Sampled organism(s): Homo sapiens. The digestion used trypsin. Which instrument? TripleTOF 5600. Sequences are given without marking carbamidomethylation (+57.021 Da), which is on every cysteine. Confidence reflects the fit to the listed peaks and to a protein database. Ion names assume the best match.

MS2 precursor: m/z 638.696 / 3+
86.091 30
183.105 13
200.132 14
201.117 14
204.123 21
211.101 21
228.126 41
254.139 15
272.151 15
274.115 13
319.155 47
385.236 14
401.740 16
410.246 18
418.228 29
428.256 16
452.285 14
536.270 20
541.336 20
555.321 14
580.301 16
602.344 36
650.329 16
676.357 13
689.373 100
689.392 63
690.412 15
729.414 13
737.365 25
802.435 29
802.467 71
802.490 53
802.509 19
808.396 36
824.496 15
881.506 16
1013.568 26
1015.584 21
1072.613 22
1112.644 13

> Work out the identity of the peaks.
319.155 = y3, 418.228 = y4, 602.344 = y6, 689.392 = y7, 802.467 = y8, 401.740 = y8 2+, 1015.584 = y10, 1072.613 = y11, 428.256 = b4, 541.336 = b5, 729.414 = b7, 1013.568 = b10, 1112.644 = b11, 410.246 = b4-H2O, 824.496 = b8-H2O, 881.506 = b9-H2O

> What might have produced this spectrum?
INLSLSTLGNVISALVDGK (near certain)

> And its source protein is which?
Kinesin-like protein KIF3A (KIF3A, Q9Y496), residues 273 to 291.